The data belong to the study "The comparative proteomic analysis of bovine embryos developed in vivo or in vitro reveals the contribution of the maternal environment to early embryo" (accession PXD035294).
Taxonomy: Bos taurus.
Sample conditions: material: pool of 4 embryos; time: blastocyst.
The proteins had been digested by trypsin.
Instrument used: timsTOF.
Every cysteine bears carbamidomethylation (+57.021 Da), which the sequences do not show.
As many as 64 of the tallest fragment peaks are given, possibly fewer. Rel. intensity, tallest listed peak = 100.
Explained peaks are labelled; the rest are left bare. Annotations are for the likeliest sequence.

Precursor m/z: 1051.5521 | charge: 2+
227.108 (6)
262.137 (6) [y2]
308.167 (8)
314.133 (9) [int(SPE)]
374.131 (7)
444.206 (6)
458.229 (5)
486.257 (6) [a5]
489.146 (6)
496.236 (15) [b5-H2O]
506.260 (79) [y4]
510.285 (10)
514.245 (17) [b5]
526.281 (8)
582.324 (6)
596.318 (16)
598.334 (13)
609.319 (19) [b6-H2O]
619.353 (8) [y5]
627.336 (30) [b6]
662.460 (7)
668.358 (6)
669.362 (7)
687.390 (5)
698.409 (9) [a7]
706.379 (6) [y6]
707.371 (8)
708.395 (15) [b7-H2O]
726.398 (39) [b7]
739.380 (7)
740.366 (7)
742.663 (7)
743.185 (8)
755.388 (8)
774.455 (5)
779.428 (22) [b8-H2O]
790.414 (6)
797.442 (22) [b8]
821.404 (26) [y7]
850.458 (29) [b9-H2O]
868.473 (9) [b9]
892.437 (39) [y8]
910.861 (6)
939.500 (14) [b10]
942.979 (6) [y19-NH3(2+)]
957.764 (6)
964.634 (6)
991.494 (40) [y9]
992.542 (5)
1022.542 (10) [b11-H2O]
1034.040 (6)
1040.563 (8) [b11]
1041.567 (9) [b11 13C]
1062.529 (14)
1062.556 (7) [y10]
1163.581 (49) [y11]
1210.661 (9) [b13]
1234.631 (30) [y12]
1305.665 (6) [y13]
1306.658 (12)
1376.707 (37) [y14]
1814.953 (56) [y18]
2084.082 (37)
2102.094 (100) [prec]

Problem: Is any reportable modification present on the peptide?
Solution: No modification to report.

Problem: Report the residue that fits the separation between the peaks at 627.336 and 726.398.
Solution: A gap of 99.062 fits valine (V), residue mass 99.068.

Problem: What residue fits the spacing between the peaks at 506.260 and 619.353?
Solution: That is a gap of 113.093, so it matches leucine or isoleucine (L/I) (residue mass 113.084).

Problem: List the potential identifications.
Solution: SLSPELVAAATAVADSLPFDK
How sure: 99%

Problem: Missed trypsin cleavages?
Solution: Zero.

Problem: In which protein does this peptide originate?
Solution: Small ribosomal subunit protein mS31 (MRPS31, P82925), residues 139 to 159.

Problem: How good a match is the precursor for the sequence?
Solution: By calculation the m/z is 1051.5544, which means an error of -2.2 ppm.

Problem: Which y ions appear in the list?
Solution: y2, y4, y5, y6, y7, y8, y9, y10, y11, y12, y13, y14 and y18.